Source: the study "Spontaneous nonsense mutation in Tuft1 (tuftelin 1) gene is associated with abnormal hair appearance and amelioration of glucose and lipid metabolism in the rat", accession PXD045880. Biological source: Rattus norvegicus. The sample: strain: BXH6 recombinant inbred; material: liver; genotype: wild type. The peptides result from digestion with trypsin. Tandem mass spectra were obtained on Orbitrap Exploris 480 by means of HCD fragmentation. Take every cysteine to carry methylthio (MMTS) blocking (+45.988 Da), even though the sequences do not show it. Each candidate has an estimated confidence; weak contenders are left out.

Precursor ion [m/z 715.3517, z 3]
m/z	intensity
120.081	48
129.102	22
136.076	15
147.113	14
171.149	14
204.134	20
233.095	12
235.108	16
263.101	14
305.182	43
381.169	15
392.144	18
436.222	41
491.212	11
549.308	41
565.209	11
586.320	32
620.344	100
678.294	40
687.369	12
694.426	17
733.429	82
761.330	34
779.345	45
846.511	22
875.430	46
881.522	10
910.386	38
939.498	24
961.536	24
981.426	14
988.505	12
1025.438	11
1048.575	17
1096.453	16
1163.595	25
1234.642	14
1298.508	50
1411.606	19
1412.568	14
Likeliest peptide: KADCTITMADSDLLALMTGK (0.90)
PTMs: only the fixed ones
Formula: C88H154N22O31S4
Monoisotopic mass: 2143.0033 Da
Explained intensity: 72%
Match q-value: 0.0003
Order not fixed by the main ion series: K1-T5
Fragment matches: 147.113 -> y1, 204.134 -> y2, 305.182 -> y3, 436.222 -> y4, 549.308 -> y5, 620.344 -> y6, 733.429 -> y7, 846.511 -> y8, 961.536 -> y9, 1048.575 -> y10, 1163.595 -> y11, 1234.642 -> y12, 565.209 -> b5, 678.294 -> b6, 779.345 -> b7, 910.386 -> b8, 981.426 -> b9, 491.212 -> b9 2+, 1096.453 -> b10, 1298.508 -> b12, 1411.606 -> b13, 129.102 -> y1-H2O, 761.330 -> b7-H2O, 381.169 -> b7-H2O 2+, 233.095 -> internal TM